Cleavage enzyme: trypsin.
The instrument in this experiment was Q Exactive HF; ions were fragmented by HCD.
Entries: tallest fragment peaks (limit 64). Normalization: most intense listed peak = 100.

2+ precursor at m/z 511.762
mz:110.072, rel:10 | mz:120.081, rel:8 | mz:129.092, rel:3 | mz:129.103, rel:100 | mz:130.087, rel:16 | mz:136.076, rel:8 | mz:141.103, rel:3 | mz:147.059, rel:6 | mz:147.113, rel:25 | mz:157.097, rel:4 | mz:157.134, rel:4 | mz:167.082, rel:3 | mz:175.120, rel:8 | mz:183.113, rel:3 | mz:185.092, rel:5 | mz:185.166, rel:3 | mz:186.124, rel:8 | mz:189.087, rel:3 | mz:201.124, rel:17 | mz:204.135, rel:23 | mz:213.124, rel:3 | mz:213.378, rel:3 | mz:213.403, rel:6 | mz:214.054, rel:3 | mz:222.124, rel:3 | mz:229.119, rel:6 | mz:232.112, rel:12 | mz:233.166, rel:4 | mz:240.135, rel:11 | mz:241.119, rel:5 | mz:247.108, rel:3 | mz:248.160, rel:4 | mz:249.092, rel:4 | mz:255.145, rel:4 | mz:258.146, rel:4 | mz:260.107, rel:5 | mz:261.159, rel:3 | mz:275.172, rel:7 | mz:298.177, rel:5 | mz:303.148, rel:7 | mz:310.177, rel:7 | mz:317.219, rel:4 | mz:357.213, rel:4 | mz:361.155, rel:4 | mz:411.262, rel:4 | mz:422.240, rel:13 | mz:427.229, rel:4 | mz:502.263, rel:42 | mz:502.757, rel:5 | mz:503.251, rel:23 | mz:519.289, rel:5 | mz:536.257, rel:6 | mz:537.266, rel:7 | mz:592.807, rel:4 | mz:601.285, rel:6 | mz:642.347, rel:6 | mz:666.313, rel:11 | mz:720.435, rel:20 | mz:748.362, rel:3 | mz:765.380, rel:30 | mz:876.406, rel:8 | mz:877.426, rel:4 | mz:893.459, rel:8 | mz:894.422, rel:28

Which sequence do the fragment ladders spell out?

Precursor m/z = 511.762, charge = 2+, neutral mass = 1021.509 Da.

Reading from the C-terminal end, the y series starts at water plus a proton (19.018):
y1 147.113: +128.095 = K
y2 204.135: +57.022 = G
y3 275.172: +71.037 = A
y4 422.240: +147.068 = F
y5 537.266: +115.026 = D
y6 666.313: +129.047 = E
y7 765.380: +99.067 = V
y8 894.422: +129.042 = E
Remainder from the last y ion to MH+: 128.09 = K

b series, read from the N-terminus, beginning at a proton (1.007):
b2 258.146: +257.139 = a gap, perhaps E + K, or R + T
b3 357.213: +99.067 = V
b5 601.285: +244.072 = a gap, perhaps D + E, or M(+15.99) + P
b 876.406: +275.121 = a gap, perhaps F + Q, or K + M(+15.99)
Gap from the last b ion to MH+ - H2O: 128.10 = K

Match = KEVEDFAGK, mass (calc.) = 1021.508 Da.

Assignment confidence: 99%
Peak labels:
ion	m/z
F immonium	120.081
y1-18	129.103
y1-17	130.087
y1	147.113
y2-18	186.124
y2	204.135
b2-18	240.135
b2-17	241.119
b2	258.146
y3	275.172
b3	357.213
y4	422.240
p-18(2+)	502.757
p-17(2+)	503.251
y5	537.266
b5	601.285
y6	666.313
y7	765.380
b8	876.406
y8	894.422